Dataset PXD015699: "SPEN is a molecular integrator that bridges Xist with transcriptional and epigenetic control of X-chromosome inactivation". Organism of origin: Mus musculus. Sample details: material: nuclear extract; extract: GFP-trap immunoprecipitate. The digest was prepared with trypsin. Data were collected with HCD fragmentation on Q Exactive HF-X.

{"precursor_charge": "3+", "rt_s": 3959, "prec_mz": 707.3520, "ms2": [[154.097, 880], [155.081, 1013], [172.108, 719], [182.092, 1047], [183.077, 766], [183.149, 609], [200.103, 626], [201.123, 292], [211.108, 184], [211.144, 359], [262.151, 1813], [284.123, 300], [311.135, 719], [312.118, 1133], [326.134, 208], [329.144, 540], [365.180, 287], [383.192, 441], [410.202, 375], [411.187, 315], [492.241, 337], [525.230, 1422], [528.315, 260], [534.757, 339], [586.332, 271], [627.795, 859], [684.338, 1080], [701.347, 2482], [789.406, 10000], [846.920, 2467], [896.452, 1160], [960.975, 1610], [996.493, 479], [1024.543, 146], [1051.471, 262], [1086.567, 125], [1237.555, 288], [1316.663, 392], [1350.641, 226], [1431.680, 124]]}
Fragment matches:
ion	m/z
y2+	262.151
y4+	492.241
y8++	534.757
y9++	627.795
y10++	684.338
y12++	789.406
y13++	846.920
y14++	896.452
y15++	960.975
y16++	996.493
b2+	200.103
b3+	329.144
y8-NH3+	1051.471
y9-NH3+	1237.555
y10-NH3+	1350.641
b2-H2O+	182.092
b2-NH3+	183.077
b3-H2O+	311.135
b3-NH3+	312.118
b4-H2O+	410.202
b4-NH3+	411.187
b5-H2O+	525.230
a2+	172.108
precursor-H2O+++	701.347
internal PI-CO	183.149
internal PI	211.144
Matches:
* QAEVDPILWYRQETESR (0.99)
Modified residues: none | Theoretical neutral mass: 2119.0334 Da | Mass error: +0.3 ppm | Share of listed intensity explained: 87% | Cleavages seen: 10 of 16 | Observed mass: 2119.034 Da | Residues the ladder does not order: P6-I7, Y10-E13, T14-E15, S16-R17